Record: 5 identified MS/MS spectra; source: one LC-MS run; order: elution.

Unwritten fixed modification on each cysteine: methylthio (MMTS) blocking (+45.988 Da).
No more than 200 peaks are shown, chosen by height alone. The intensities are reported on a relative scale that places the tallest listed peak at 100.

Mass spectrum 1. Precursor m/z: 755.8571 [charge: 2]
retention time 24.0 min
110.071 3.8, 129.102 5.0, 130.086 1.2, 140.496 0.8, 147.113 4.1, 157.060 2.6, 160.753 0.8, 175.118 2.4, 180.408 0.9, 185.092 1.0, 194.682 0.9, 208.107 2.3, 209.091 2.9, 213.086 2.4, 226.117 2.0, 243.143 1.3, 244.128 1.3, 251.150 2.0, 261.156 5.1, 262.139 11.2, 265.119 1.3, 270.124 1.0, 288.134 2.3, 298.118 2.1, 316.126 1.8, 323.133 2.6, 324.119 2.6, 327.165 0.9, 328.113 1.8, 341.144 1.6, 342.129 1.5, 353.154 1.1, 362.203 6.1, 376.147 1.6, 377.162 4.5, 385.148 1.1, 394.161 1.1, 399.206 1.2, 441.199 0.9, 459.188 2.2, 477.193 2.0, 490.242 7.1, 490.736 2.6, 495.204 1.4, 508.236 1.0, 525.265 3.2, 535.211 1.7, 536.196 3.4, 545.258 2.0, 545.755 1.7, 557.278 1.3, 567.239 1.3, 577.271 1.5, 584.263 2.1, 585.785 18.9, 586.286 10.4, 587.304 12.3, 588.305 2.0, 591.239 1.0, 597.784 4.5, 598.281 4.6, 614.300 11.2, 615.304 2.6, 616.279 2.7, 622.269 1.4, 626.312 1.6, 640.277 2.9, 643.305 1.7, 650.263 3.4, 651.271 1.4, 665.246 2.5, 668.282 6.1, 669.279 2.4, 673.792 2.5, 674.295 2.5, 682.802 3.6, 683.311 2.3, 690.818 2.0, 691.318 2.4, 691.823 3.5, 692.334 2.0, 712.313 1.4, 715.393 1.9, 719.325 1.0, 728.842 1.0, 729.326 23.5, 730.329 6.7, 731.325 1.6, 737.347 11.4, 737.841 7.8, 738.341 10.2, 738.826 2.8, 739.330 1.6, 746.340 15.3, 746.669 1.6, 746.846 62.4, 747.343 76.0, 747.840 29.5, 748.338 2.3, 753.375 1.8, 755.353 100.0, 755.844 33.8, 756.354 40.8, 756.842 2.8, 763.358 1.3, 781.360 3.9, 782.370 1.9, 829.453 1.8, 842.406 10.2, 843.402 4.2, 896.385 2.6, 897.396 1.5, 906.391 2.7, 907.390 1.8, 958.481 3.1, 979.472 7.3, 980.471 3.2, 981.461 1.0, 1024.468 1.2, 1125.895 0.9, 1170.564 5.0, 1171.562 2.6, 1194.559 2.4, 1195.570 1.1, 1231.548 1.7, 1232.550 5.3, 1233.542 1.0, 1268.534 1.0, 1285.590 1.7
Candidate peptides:
* QPDPDENKPLDDK | 99%
Calculated monoisotopic mass: 1509.6947 Da | Backbone bonds with an ion: 11 of 12 | Order not shown by the fragments: P4-D5
Labelled peaks: 129.102 [y1-H2O]; 130.086 [y1-NH3]; 147.113 [y1]; 185.092 [int(PD-CO)]; 208.107 [b2-H2O]; 209.091 [b2-NH3]; 213.086 [int(PD)]; 226.117 [b2]; 243.143 [int(NK)]; 244.128 [y2-H2O]; 262.139 [y2]; 323.133 [b3-H2O]; 324.119 [b3-NH3]; 328.113 [int(DPD)]; 341.144 [b3]; 342.129 [int(PDE)]; 377.162 [y3]; 441.199 [int(PLDD)]; 490.242 [y4]; 535.211 [b5-H2O]; 536.196 [b5-NH3]; 577.271 [y10-NH3++]; 584.263 [int(PDENK)]; 585.785 [y10++]; 586.286 [y10++ isotope]; 587.304 [y5]; 588.305 [y5 isotope]; 616.279 [b11-H2O++]; 643.305 [y11++]; 665.246 [b6-NH3]; 673.792 [b12-H2O++]; 674.295 [b12-H2O++ isotope]; 682.802 [b12++]; 691.823 [y12++]; 715.393 [y6]; 746.846 [p-H2O++]; 747.343 [p-NH3++]; 747.840 [p-NH3++ isotope]; 748.338 [p-NH3++ 2nd isotope]; 829.453 [y7]; 906.391 [b8-H2O]; 907.390 [b8-H2O isotope]; 958.481 [y8]; 1170.564 [y10]; 1171.562 [y10 isotope]; 1231.548 [b11-H2O]; 1232.550 [b11-NH3]; 1285.590 [y11]

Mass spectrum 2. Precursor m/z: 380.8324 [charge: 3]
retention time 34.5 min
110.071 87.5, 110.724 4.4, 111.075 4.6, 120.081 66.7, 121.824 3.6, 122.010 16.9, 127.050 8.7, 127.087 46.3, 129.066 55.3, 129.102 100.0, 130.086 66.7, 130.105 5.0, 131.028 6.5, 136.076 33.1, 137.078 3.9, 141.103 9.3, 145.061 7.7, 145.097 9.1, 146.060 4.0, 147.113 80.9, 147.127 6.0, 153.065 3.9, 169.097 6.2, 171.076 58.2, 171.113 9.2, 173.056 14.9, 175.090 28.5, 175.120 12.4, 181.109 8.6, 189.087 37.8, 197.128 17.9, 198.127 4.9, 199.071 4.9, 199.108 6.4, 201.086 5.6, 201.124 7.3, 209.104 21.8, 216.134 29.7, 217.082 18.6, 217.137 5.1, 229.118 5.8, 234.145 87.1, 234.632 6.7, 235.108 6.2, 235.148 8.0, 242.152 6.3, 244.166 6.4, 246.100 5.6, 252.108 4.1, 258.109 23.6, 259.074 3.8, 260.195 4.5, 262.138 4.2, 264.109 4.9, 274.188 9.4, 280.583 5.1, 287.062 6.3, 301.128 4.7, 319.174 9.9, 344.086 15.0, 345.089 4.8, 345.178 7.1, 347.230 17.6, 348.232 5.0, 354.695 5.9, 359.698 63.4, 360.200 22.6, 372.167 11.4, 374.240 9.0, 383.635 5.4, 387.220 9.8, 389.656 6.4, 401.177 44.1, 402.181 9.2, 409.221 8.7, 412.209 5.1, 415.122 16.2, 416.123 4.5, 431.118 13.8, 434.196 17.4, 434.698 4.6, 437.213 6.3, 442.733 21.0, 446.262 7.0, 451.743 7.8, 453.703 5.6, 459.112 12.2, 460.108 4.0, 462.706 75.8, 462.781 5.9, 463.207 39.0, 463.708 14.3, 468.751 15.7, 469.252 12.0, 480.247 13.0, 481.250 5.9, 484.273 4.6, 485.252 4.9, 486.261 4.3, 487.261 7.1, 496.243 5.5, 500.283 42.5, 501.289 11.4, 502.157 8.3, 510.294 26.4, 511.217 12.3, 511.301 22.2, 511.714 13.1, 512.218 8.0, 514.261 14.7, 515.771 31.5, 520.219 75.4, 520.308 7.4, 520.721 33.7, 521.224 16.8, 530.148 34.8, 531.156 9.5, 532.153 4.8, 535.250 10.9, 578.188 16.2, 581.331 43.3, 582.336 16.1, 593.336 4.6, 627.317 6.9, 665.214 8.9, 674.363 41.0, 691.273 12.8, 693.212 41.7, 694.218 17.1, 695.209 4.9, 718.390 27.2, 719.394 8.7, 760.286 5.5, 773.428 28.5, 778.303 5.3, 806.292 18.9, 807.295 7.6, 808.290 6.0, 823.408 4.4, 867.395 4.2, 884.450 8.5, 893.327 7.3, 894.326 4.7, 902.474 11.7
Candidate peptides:
* TDGCHAYLSK | 99%
Calculated monoisotopic mass: 1139.4740 Da | Backbone bonds with an ion: 9 of 9 | Order not shown by the fragments: none
Labelled peaks: 110.071 [H immonium]; 111.075 [H immonium isotope]; 129.102 [y1-H2O]; 130.086 [y1-NH3]; 130.105 [y1-H2O isotope]; 136.076 [Y immonium]; 137.078 [Y immonium isotope]; 147.113 [y1]; 189.087 [a2]; 199.071 [b2-H2O]; 216.134 [y2-H2O]; 217.082 [b2]; 217.137 [y2-H2O isotope]; 234.145 [y2]; 235.148 [y2 isotope]; 280.583 [b5++]; 344.086 [int(GCH)]; 345.089 [int(GCH) isotope]; 347.230 [y3]; 348.232 [y3 isotope]; 359.698 [y6++]; 360.200 [y6++ isotope]; 372.167 [int(HAY)]; 415.122 [int(GCHA)]; 416.123 [int(GCHA) isotope]; 434.196 [y7++]; 434.698 [y7++ isotope]; 453.703 [y8-H2O++]; 459.112 [int(DGCH)]; 462.706 [y8++]; 463.207 [y8++ isotope]; 463.708 [y8++ 2nd isotope]; 485.252 [int(HAYL)]; 510.294 [y4]; 511.217 [y9-H2O++]; 511.714 [y9-H2O++ isotope]; 512.218 [y9-H2O++ 2nd isotope]; 520.219 [y9++]; 520.721 [y9++ isotope]; 521.224 [y9++ 2nd isotope]; 581.331 [y5]; 582.336 [y5 isotope]; 718.390 [y6]; 719.394 [y6 isotope]; 867.395 [y7]

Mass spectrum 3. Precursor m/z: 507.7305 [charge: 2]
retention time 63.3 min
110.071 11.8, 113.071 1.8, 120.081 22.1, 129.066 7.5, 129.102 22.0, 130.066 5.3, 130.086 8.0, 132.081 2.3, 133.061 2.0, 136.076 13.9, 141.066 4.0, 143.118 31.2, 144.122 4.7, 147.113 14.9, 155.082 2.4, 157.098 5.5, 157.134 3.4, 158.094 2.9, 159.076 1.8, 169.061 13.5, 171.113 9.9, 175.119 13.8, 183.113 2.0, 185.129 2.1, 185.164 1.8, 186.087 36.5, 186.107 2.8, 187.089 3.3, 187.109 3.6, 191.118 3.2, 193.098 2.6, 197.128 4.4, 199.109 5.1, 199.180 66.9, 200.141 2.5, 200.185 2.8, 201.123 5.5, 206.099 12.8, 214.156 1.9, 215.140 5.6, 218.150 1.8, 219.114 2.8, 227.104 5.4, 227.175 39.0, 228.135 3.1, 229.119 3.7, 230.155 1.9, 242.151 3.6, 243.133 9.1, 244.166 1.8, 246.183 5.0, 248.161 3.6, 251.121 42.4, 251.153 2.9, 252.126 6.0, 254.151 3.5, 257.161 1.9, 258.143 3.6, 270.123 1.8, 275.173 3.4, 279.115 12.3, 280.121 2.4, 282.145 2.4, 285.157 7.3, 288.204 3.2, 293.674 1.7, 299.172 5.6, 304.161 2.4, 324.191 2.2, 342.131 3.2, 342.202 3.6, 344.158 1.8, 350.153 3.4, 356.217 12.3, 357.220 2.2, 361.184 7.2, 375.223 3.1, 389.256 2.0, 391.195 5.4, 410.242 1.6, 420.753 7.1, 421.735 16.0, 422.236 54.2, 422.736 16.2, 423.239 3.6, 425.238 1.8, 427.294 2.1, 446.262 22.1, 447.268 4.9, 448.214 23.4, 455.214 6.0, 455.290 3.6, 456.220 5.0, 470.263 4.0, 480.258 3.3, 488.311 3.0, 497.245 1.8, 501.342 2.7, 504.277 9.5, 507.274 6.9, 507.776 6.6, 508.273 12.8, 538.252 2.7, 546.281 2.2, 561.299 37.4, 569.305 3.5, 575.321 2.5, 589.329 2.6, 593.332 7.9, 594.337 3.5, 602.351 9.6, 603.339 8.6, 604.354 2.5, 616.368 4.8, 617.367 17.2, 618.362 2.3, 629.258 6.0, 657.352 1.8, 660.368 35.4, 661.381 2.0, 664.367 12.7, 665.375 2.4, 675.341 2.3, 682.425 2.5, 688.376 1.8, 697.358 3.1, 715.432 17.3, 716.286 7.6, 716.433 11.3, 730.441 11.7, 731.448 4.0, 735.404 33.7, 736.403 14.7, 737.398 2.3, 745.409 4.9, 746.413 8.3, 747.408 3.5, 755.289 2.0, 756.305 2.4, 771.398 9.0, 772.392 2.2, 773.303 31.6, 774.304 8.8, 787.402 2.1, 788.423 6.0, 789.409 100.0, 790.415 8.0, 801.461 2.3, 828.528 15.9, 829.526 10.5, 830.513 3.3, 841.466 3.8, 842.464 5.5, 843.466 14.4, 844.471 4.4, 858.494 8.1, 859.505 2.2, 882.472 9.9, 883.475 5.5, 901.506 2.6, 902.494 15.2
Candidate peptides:
* AGLGSCSFAR | 90%
Calculated monoisotopic mass: 1013.4423 Da | Backbone bonds with an ion: 6 of 9 | Order not shown by the fragments: A1-G2, S7-A9
Labelled peaks: 120.081 [F immonium]; 129.066 [b2]; 158.094 [y1-NH3]; 175.119 [y1]; 214.156 [a3]; 242.151 [b3]; 299.172 [b4]; 480.258 [y4]; 629.258 [y5]; 716.286 [y6]; 755.289 [y7-H2O]; 773.303 [y7]; 774.304 [y7 isotope]

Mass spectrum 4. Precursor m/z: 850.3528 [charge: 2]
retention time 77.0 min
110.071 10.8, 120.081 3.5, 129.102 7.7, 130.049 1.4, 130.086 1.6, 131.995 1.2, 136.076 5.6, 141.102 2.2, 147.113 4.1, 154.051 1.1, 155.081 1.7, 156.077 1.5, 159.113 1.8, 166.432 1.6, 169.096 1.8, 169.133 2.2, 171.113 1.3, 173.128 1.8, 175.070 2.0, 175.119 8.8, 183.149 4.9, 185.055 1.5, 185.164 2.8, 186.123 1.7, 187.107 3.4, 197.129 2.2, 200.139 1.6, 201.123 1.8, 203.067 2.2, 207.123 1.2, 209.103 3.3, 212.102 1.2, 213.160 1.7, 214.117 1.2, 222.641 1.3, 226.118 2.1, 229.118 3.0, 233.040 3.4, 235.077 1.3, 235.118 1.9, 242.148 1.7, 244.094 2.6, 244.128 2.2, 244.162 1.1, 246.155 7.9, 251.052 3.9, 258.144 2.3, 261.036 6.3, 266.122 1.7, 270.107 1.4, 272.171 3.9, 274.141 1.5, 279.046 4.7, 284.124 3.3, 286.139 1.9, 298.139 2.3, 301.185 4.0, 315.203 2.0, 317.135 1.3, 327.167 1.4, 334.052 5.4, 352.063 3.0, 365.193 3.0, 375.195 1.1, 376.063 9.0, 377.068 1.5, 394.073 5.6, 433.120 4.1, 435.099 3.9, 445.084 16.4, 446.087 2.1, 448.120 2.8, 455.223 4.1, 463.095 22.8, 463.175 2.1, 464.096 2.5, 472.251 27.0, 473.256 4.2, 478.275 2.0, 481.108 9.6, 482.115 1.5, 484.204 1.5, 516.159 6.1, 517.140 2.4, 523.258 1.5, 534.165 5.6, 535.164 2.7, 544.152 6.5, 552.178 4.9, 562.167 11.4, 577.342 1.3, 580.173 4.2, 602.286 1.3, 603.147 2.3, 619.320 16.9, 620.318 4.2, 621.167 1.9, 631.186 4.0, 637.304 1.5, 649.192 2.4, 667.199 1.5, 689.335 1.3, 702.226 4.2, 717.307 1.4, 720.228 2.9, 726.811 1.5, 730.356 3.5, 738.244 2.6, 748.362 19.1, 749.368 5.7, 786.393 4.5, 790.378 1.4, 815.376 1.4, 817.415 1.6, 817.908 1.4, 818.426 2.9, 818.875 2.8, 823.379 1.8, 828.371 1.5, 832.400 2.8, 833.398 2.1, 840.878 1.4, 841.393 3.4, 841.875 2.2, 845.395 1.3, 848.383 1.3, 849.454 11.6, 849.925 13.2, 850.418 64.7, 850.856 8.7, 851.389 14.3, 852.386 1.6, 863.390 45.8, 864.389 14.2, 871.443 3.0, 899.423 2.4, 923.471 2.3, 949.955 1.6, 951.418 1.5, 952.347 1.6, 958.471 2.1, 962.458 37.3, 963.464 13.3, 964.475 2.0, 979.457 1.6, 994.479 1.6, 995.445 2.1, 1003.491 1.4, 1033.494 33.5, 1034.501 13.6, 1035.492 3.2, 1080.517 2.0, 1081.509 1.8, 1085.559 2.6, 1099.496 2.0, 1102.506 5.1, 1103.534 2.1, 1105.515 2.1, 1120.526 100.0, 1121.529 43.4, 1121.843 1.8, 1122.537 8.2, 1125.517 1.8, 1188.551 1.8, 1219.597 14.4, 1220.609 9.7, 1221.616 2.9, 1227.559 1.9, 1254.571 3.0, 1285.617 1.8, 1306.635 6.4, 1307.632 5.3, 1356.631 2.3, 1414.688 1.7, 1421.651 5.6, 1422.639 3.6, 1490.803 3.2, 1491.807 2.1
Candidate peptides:
* ECDSVSAVDEFPEAR | 99%
Calculated monoisotopic mass: 1698.6865 Da | Backbone bonds with an ion: 13 of 14 | Order not shown by the fragments: E1-C2
Labelled peaks: 120.081 [F immonium]; 159.113 [int(SV-CO)]; 169.096 [int(SV-H2O)]; 171.113 [int(AV)]; 175.070 [int(DS-CO)]; 175.119 [y1]; 185.055 [int(DS-H2O)]; 187.107 [int(SV)]; 203.067 [int(DS)]; 246.155 [y2]; 251.052 [a2]; 258.144 [int(VSA)]; 261.036 [b2-H2O]; 274.141 [int(SVS)]; 279.046 [b2]; 286.139 [int(AVD)]; 298.139 [int(PEA)]; 334.052 [int(CDS-H2O)]; 352.063 [int(CDS)]; 375.195 [y3]; 376.063 [b3-H2O]; 377.068 [b3-H2O isotope]; 394.073 [b3]; 455.223 [y4-NH3]; 463.095 [b4-H2O]; 464.096 [b4-H2O isotope]; 472.251 [y4]; 473.256 [y4 isotope]; 481.108 [b4]; 482.115 [b4 isotope]; 552.178 [a5]; 562.167 [b5-H2O]; 580.173 [b5]; 619.320 [y5]; 620.318 [y5 isotope]; 649.192 [b6-H2O]; 667.199 [b6]; 720.228 [b7-H2O]; 730.356 [y6-H2O]; 738.244 [b7]; 748.362 [y6]; 749.368 [y6 isotope]; 863.390 [y7]; 864.389 [y7 isotope]; 952.347 [b9]; 962.458 [y8]; 963.464 [y8 isotope]; 964.475 [y8 2nd isotope]; 1033.494 [y9]; 1034.501 [y9 isotope]; 1102.506 [y10-H2O]; 1120.526 [y10]; 1121.529 [y10 isotope]; 1122.537 [y10 2nd isotope]; 1219.597 [y11]; 1220.609 [y11 isotope]; 1221.616 [y11 2nd isotope]; 1306.635 [y12]; 1307.632 [y12 isotope]; 1421.651 [y13]

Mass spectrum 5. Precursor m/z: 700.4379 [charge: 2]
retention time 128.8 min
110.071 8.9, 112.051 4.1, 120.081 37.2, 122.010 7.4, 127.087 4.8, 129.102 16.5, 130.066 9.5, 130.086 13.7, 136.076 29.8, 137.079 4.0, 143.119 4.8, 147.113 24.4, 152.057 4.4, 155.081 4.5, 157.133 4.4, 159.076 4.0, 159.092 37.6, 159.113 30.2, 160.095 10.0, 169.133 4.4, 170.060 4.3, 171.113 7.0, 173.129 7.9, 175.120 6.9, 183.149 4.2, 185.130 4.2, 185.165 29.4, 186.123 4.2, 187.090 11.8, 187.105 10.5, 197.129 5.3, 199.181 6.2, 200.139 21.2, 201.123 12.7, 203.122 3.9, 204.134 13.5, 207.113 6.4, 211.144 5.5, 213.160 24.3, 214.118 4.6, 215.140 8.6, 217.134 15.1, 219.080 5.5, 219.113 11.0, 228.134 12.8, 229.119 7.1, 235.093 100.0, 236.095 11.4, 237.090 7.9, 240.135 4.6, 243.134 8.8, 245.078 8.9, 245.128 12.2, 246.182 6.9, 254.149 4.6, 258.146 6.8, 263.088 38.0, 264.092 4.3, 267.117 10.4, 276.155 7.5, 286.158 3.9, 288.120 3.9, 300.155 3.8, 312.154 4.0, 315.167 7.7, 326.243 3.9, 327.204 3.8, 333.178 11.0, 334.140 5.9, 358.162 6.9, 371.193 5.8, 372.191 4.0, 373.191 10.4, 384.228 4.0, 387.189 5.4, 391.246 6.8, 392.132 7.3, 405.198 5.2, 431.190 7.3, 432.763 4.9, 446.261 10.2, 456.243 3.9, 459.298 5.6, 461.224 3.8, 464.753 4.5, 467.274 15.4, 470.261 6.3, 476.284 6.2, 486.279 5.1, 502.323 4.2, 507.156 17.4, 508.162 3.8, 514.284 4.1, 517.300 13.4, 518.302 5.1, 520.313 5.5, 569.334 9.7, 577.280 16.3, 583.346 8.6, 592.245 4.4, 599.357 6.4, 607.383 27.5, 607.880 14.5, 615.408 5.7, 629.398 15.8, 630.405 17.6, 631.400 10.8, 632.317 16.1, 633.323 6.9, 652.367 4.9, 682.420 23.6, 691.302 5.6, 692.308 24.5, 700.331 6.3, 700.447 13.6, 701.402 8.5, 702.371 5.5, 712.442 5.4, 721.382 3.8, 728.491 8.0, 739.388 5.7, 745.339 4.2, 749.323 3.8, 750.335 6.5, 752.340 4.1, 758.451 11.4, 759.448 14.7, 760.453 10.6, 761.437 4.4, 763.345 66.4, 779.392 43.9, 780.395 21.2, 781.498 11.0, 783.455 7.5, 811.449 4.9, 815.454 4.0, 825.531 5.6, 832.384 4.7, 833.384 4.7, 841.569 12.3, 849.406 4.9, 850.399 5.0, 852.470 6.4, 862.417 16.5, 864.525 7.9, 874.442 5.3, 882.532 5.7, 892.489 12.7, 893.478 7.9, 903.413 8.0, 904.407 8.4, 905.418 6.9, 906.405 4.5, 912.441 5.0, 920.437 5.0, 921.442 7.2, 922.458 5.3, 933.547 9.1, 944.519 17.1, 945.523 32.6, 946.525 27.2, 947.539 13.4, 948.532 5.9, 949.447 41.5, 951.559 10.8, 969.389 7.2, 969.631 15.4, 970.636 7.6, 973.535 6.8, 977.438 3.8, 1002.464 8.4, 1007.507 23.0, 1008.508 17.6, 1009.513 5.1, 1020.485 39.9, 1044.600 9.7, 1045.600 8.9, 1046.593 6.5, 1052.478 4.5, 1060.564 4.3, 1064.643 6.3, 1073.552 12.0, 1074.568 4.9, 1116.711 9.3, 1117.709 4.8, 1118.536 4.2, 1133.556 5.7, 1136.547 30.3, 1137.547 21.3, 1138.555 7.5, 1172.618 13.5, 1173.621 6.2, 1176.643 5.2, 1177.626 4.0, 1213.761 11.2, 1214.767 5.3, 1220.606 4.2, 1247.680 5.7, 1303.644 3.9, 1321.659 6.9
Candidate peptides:
* SVPFQLLLLLEK | 90%
Calculated monoisotopic mass: 1398.8486 Da | Backbone bonds with an ion: 9 of 11 | Order not shown by the fragments: S1-V2
Labelled peaks: 120.081 [F immonium]; 129.102 [y1-H2O]; 130.086 [y1-NH3]; 147.113 [y1]; 159.113 [a2]; 187.105 [b2]; 258.146 [y2-H2O]; 276.155 [y2]; 502.323 [y4]; 607.383 [y10++]; 607.880 [y10++ isotope]; 615.408 [y5]; 728.491 [y6]; 841.569 [y7]; 969.631 [y8]; 970.636 [y8 isotope]; 1116.711 [y9]; 1117.709 [y9 isotope]; 1213.761 [y10]; 1214.767 [y10 isotope]
Apparently also in the isolation window: LVLEQVVTSIASVADTAEEK (3+, m/z 701.38): 213.160 [b2]; 326.243 [b3]; 405.198 [y3]; 577.280 [y5]; 583.346 [b5]; 692.308 [y6]; 763.345 [y7]; 862.417 [y8]; 882.532 [b8]; 949.447 [y9]; 1020.485 [y10]; 1220.606 [y12]

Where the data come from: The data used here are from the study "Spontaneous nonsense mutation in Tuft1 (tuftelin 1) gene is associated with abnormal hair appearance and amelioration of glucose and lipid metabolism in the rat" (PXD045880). The sample was obtained from Rattus norvegicus. Sample details: strain: BXH6 recombinant inbred; material: liver; genotype: Tuft1 nonsense mutant. enzyme=trypsin. Which instrument and fragmentation? Orbitrap Exploris 480 and HCD.